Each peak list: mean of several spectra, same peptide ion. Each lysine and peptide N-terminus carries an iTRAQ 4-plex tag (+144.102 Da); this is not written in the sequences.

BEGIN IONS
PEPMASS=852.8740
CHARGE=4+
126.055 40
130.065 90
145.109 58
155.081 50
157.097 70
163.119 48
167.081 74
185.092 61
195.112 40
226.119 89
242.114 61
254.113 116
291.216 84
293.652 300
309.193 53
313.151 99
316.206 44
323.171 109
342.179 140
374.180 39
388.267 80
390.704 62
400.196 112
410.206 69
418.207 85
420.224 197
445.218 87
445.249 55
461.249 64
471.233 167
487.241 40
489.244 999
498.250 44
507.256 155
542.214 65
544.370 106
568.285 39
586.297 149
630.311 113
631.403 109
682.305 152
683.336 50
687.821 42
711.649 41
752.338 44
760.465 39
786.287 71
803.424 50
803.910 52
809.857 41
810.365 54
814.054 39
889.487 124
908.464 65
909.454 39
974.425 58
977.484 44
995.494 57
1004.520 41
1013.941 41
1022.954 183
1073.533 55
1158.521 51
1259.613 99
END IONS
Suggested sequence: DGTAPPPQSPSSPGSGQDEDWS[+79.9663]DEESPRK (99%)
PTMs: phosphorylation on S22; Elemental formula: C133[13C]6H211N38[15N]2O58P; Explained intensity: 71%; Protein: Protein kinase C and casein kinase II substrate protein 3 (Pacsin3, Q99JB8); Protein's organism: Mus musculus; Order not shown by the fragments: D1-T3, P6-Q8, P10-S22, P27-R28
Peak annotations: intact tag at 145.109; int PG at 155.081; int SP-CO at 157.097; int SP-H2O at 167.081; int SP at 185.092; int PP at 195.112; int PQ at 226.119; int SPG at 242.114; y1+ at 291.216; int PQS at 313.151; y4++ at 316.206; int PPQ at 323.171; b3-H2O+ at 400.196; int PPQS at 410.206; b3+ at 418.207; int PPPQ at 420.224; y6++ at 445.249; a4+ at 461.249; b4-H2O+ at 471.233; b4+ at 489.244; int PPPQS at 507.256; int PGSGQD at 542.214; y3+ at 544.370; b5-H2O+ at 568.285; b5+ at 586.297; y9-H3PO4++ at 630.311; y4+ at 631.403; y10-H3PO4++ at 687.821; y12-H3PO4++ at 809.857; y12-H3PO4++ 13C at 810.365; y6+ at 889.487; b8+ at 908.464; b8+ 13C at 909.454; y16-H3PO4++ at 974.425; b9-H2O+ at 977.484; b9+ at 995.494; y7+ at 1004.520; y17-H3PO4++ at 1022.954; y8-H3PO4+ at 1073.533; y20-H3PO4++ at 1158.521; y9-H3PO4+ at 1259.613

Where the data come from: The analysed material came from Mus musculus. Fragmentation was carried out by HCD.